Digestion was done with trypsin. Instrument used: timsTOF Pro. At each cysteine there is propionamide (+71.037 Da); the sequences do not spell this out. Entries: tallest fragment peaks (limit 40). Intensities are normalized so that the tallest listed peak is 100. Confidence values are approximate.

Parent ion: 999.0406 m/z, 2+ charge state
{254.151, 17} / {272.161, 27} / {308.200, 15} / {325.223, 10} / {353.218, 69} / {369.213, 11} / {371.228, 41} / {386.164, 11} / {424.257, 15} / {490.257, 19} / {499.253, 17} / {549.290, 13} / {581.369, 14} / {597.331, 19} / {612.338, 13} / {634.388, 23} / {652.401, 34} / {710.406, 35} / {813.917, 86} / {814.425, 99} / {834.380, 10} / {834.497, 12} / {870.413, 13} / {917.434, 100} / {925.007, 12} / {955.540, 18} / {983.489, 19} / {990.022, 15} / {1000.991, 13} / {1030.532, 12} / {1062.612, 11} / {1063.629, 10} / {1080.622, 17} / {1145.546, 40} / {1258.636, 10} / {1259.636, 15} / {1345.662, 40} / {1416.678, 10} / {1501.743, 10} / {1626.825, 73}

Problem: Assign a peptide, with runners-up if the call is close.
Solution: GLTVPIASIDIPSGWDVEK
Posterior probability: 99%
Also possible: none

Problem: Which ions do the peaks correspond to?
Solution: b3-H2O = 254.151 | b3 = 272.161 | b4-H2O = 353.218 | int PIAS = 369.213 | b4 = 371.228 | y4 = 490.257 | b6 = 581.369 | b7-H2O = 634.388 | b7 = 652.401 | y15^2+ = 813.917 | y15^2+ isotope = 814.425 | b9-H2O = 834.497 | y8 = 917.434 | precursor-H2O^2+ = 990.022 | y9 = 1030.532 | b11-H2O = 1062.612 | b11 = 1080.622 | y10 = 1145.546 | y11 = 1258.636 | y11 isotope = 1259.636 | y12 = 1345.662 | y13 = 1416.678 | y15 = 1626.825

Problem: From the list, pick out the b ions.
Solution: b3, b4, b6, b7 and b11.

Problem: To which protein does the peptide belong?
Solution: NAD(P)H-hydrate epimerase (NAXE, Q8NCW5), residues 209 to 227.

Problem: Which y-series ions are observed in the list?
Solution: y4, y8, y9, y10, y11, y12, y13 and y15.